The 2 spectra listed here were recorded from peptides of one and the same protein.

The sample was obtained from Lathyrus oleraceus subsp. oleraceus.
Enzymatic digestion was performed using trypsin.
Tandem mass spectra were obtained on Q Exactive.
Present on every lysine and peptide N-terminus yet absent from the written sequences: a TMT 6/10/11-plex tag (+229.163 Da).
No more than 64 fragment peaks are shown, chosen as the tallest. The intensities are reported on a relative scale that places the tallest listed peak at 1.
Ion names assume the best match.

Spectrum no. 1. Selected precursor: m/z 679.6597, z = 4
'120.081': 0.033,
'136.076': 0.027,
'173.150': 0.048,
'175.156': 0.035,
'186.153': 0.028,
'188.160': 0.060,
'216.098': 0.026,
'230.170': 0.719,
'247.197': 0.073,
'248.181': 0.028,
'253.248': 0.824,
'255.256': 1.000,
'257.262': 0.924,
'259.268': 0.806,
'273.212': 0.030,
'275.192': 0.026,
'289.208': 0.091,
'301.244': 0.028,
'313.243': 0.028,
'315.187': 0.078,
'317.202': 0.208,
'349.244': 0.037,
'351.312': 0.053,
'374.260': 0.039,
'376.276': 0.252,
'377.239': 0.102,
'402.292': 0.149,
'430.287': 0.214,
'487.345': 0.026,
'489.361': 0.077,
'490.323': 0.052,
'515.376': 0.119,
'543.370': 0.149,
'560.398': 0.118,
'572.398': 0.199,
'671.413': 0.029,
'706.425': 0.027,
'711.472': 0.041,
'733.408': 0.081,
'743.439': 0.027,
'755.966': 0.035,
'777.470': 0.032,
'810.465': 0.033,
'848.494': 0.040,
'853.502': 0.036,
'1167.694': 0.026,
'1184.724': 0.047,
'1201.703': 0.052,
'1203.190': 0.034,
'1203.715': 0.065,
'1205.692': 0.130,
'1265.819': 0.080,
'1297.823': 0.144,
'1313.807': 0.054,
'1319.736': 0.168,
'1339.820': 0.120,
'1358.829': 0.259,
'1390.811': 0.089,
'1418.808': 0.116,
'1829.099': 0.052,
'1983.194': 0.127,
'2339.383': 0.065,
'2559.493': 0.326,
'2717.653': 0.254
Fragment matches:
ion	m/z
y1	376.276
y3	572.398
y8	1184.724
y9	1297.823
y11 2+	755.966
y13	1983.194
y17	2339.383
b1	377.239
b2	490.323
b5	733.408
b7	1205.692
b8	1319.736
b9	1418.808
y4-NH3	711.472
y8-NH3	1167.694
a1	349.244
a9	1390.811
imm(F)	120.081
intact tag	230.170
Peptide candidates:
1) FLAGDKDNVISQIQRPVK | 99%

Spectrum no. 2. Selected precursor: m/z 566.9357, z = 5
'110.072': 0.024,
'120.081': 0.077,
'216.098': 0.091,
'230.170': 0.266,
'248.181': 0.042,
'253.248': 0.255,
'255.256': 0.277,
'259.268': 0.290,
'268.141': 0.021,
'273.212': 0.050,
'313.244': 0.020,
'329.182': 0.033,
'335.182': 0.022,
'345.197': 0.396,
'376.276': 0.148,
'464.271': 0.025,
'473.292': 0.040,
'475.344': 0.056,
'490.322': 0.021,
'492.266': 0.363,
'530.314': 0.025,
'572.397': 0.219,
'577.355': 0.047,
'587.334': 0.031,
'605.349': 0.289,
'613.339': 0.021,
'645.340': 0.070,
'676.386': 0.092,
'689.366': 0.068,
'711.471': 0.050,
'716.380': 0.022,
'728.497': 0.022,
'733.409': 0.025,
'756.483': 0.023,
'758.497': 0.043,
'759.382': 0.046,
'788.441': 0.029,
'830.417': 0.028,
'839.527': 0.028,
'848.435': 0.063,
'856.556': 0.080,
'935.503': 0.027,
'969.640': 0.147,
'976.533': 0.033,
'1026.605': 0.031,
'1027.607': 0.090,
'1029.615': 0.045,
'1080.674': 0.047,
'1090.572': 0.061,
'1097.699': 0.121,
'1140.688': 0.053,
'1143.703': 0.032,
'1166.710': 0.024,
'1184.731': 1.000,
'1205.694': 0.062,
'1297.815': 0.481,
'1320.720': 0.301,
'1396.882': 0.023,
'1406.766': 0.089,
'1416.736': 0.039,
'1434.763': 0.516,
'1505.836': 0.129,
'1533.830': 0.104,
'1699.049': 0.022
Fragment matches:
ion	m/z
y1	376.276
y2	475.344
y3	572.397
y4	728.497
y5	856.556
y6	969.640
y7	1097.699
y8	1184.731
y9	1297.815
y10	1396.882
b1	345.197
b2	492.266
b3	605.349
b4	676.386
b5	733.409
b6	848.435
b7	1205.694
b8	1320.720
b9	1434.763
b10	1533.830
y4-NH3	711.471
y5-NH3	839.527
y7-NH3	1080.674
y8-H2O	1166.710
b3-H2O	587.334
b5-NH3	716.380
b6-H2O	830.417
a2	464.271
a3	577.355
a9	1406.766
a10	1505.836
internal-SQ	216.098
internal-ISQ	329.182
internal-DK	473.292
internal-GDK	530.314
internal-GDKD	645.340
imm(F)	120.081
intact tag	230.170
Peptide candidates:
1) N[+0.9840]FLAGDKDNVISQIQRPVK | 99%

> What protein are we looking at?
Cupin type-1 domain-containing protein (KIW84_056125, A0A9D5AGJ1, Pisum sativum).

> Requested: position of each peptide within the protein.
NFLAGDKDNVISQIQRPVK (396-414), FLAGDKDNVISQIQRPVK (397-414).

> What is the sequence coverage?
That is 19 of 459 residues, so 4%.